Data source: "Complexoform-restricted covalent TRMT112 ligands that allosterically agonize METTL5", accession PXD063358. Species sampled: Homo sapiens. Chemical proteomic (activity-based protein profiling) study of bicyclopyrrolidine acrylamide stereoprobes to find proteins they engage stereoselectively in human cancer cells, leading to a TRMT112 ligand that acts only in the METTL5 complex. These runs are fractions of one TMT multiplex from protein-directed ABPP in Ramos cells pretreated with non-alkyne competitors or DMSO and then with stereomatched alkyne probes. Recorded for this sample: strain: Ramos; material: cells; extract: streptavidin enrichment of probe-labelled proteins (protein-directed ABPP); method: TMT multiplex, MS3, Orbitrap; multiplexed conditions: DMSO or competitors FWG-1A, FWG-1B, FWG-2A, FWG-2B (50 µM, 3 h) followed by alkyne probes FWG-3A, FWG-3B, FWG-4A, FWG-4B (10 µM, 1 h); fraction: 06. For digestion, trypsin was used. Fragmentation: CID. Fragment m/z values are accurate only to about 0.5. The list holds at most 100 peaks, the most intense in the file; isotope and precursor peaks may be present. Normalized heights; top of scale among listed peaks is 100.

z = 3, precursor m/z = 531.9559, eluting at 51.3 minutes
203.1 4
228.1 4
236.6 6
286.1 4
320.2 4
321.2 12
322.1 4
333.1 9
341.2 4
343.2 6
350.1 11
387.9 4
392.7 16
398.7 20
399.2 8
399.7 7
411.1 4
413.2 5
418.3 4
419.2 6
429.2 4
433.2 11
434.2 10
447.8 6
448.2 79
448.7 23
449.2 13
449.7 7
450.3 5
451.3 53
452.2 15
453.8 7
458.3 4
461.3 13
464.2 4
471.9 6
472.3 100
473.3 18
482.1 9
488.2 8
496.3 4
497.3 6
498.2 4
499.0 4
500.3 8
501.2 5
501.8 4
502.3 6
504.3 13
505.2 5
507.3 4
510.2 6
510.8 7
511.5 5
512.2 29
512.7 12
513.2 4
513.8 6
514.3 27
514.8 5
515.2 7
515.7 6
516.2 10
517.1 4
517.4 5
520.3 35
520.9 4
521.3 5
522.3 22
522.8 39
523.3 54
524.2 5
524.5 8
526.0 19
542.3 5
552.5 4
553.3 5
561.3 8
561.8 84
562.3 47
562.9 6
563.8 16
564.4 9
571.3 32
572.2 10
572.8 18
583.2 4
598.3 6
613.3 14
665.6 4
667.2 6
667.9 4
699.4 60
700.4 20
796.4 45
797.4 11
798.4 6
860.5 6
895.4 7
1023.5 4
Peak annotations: y4 = 472.3 | b7 2+ = 561.8 | b5 2+ = 448.2 | y6 = 699.4 | b4 = 796.4 | y5 = 571.3 | b6 2+ = 512.2 | b4 2+ = 398.7 | y6 iso1 = 700.4 | p-H2O 3+ = 526.0 | y4 iso1 = 473.3 | y6 2+ = 350.1 | b4 iso1 = 797.4 | y5 iso1 = 572.2 | b5 = 895.4 | b6 = 1023.5 | y5 2+ = 286.1 | y8 2+ = 464.2
Ranking:
- (+304.21)-FSQEVQVPEAR, probability 99%
Theoretical neutral mass: 1592.8483 Da | Bond coverage: 5 of 10 | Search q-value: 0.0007 | Source protein: Ribonucleoside-diphosphate reductase subunit M2 B (RRM2B, Q7LG56) | Measured neutral mass: 1592.846 Da | Residues the ladder does not order: F1-Q3, P8-R11